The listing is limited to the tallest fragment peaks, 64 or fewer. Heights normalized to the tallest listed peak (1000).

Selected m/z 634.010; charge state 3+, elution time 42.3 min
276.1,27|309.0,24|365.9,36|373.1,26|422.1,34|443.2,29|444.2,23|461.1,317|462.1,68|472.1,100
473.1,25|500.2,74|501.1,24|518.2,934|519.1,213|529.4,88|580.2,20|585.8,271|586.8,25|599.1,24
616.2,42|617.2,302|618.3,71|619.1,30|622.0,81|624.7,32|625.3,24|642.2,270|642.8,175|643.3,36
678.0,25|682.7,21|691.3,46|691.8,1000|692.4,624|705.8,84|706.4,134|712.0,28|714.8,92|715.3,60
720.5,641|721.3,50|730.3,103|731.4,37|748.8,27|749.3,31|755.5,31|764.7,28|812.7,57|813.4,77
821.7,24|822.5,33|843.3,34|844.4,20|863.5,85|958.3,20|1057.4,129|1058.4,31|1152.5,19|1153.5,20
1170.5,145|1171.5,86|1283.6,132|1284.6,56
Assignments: 276.1 y2, 461.1 y4, 518.2 y5, 617.2 y6, 730.3 y7, 714.8 y14²⁺, 373.1 b4, 472.1 b5, 616.2 b7, 958.3 b10, 1057.4 b11, 1170.5 b12, 585.8 b12²⁺, 1283.6 b13, 642.2 b13²⁺, 691.8 b14²⁺, 720.5 b15²⁺, 748.8 b16²⁺, 863.5 b18²⁺, 443.2 y4-H2O, 500.2 y5-H2O, 705.8 y14-H2O²⁺, 1152.5 b12-H2O, 529.4 y10²⁺ or b11²⁺, 462.1 y4 isotope, 473.1 b5 isotope, 519.1 y5 isotope, 618.3 y6 isotope, 731.4 y7 isotope, 1058.4 b11 isotope
ID: SGIDVGSINDVILVGGQTR
Estimated probability: 99%
Runners-up: n/a
Chemical formula: C80H138N24O29 | Share of listed intensity explained: 72% | Bond coverage: 12 of 18 | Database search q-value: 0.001 | Cleavage: one end was not made by the enzyme | Residues whose order the peaks leave open: S1-D4, G6-S7, I8-D10

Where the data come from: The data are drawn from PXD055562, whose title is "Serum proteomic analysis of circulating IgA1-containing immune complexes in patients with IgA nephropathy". Cleaved with trypsin. Which instrument? LTQ Orbitrap Velos. Expect fragment mass errors of up to 0.5 m/z.